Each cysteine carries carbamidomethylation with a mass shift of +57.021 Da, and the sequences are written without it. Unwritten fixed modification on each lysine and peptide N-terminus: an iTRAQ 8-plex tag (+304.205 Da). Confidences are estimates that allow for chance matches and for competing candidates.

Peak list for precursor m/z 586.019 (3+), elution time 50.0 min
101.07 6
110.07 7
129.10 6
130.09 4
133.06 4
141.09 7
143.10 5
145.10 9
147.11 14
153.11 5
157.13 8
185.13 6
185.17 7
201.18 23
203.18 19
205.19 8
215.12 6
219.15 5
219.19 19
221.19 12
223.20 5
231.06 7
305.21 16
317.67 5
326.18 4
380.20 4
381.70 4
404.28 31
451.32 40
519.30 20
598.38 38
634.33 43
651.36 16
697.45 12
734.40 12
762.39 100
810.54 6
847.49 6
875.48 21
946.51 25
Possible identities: {"VDDQIAIVFK": "99%"}
Molecular formula: C67[13C]14H134N18[15N]2O22
Monoisotopic mass: 1755.0392 Da
Share of listed intensity explained: 63%
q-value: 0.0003
Neutral mass: 1755.035 Da
Ions assigned: [(101.07, "immonium Q"), (231.06, "int. DD"), (305.21, "tag ion"), (404.28, "b1"), (451.32, "y1"), (519.30, "b2"), (598.38, "y2"), (634.33, "b3"), (697.45, "y3"), (734.40, "a4"), (762.39, "b4"), (810.54, "y4"), (875.48, "b5"), (946.51, "b6")]

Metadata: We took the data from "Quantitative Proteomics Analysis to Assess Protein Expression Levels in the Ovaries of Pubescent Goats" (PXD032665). In terms of species, the sample is from Capra hircus. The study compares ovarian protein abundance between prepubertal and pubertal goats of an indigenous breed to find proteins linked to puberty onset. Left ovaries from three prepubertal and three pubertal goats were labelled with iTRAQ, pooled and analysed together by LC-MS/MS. Recorded for this sample: strain: Anhui white goat; material: ovary; itraq mix: prepubertal and pubertal ovaries. Proteolysis: trypsin. Instrument: Q Exactive HF.